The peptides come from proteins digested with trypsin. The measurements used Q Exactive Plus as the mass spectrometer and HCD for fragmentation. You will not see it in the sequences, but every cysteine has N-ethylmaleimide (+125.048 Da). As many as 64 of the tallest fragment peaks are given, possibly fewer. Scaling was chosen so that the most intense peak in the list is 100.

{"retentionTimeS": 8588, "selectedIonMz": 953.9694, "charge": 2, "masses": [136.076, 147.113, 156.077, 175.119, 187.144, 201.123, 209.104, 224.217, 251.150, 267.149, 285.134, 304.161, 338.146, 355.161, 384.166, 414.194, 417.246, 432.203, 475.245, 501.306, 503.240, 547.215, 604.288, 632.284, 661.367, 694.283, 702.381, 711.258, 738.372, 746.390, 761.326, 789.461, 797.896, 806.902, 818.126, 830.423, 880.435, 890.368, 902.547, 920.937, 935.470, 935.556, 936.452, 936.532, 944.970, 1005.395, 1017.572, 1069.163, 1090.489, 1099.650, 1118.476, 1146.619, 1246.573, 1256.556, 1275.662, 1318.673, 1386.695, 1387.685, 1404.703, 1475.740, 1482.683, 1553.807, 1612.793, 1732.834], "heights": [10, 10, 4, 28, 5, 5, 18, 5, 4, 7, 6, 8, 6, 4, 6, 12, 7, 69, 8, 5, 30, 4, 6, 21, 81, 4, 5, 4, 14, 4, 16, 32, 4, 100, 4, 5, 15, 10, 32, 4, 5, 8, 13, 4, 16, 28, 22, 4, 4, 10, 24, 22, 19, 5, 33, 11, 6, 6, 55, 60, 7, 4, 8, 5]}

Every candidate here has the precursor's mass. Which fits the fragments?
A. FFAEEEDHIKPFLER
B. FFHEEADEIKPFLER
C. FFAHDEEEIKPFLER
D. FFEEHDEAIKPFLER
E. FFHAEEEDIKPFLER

The answer is E. Match counts for b and y ions: 13 for A, 18 for B, 15 for C, 13 for D and 24 for E.

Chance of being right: 99%
Assigned peaks:
175.119 → y1
209.104 → internal HA
267.149 → a2
285.134 → internal FH
304.161 → y2
338.146 → internal HAE
414.194 → b3-H2O
417.246 → y3
432.203 → b3
475.245 → a4
503.240 → b4
604.288 → a5
632.284 → b5
661.367 → y5
738.372 → y12++
761.326 → b6
789.461 → y6
797.896 → y13-H2O++
806.902 → y13++
880.435 → y14++
890.368 → b7
902.547 → y7
944.970 → prec-H2O++
1005.395 → b8
1017.572 → y8
1090.489 → a9
1118.476 → b9
1146.619 → y9
1246.573 → b10
1275.662 → y10
1386.695 → y11-H2O
1387.685 → y11-NH3
1404.703 → y11
1475.740 → y12
1612.793 → y13
1732.834 → b14